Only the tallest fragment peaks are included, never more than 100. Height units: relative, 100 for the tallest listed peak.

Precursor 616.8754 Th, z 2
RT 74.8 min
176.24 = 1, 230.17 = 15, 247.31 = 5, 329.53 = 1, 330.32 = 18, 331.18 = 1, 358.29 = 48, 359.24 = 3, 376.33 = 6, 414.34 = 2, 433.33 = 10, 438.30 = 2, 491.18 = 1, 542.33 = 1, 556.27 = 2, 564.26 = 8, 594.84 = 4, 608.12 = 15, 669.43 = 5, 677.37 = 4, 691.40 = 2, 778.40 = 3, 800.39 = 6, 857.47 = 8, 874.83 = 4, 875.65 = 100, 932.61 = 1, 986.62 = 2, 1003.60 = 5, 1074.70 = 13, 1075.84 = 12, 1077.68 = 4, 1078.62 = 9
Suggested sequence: (tmt)-QPTLMGK(tmt) (99%)
PTMs: a TMT 6/10/11-plex tag on the N-terminus and a TMT 6/10/11-plex tag on K7; Chemical formula: C49[13C]8H99N11[15N]2O14S; Calculated mass: 1231.7364 Da; Error: -0.1 ppm; Intensity explained: 73%; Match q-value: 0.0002; Taxon: Paratrimastix pyriformis; Observed mass: 1231.736 Da
Peak identities: [(330.32, "a1"), (358.29, "b1"), (376.33, "y1"), (433.33, "y2"), (438.30, "b2-NH3"), (556.27, "b3"), (564.26, "y3"), (608.12, "precursor-H2O(2+)"), (669.43, "b4"), (677.37, "y4"), (778.40, "y5"), (800.39, "b5"), (857.47, "b6"), (875.65, "y6")]

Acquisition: Biological source: Paratrimastix pyriformis. Experimental condition: material: cells; tmt channels: differential centrifugation subcellular fractions (LOPIT). Proteins were subjected to digestion with trypsin. The instrument was Orbitrap Fusion, and the fragmentation method was CID. The fragment scans are low resolution (about ±0.5 m/z).